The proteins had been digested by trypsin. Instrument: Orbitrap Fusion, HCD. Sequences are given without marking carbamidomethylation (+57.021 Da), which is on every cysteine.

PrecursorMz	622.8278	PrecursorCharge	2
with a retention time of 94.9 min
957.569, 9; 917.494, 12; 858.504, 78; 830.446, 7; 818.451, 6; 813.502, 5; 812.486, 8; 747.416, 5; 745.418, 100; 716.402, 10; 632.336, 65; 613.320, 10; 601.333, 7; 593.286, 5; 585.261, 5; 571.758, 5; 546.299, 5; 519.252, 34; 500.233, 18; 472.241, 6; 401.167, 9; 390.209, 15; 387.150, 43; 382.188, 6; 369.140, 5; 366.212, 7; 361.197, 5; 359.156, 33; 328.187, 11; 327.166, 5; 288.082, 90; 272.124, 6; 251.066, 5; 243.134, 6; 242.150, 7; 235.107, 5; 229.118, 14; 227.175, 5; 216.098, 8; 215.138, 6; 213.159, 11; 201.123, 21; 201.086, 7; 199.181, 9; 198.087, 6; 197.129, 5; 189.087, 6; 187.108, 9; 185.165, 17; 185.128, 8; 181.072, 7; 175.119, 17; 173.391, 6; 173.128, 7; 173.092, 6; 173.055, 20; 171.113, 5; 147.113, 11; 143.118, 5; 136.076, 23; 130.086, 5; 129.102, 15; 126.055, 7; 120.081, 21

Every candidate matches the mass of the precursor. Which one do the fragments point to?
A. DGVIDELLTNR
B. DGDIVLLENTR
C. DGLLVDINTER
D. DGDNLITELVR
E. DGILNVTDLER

B, i.e. DGDIVLLENTR.

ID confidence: confident, 99%
Annotation: 175.119 [y1], 390.209 [y3], 519.252 [y4], 632.336 [y5], 745.418 [y6], 957.569 [y8], 173.055 [b2], 288.082 [b3], 401.167 [b4], 500.233 [b5], 613.320 [b6], 472.241 [a5], 185.165 [internal IV-CO], 198.087 [internal NT-H2O], 199.181 [internal LL-CO], 201.123 [internal DI-CO], 213.159 [internal IV], 215.138 [internal LE-CO], 216.098 [internal NT], 227.175 [internal LL], 229.118 [internal DI], 243.134 [internal LE], 328.187 [internal DIV]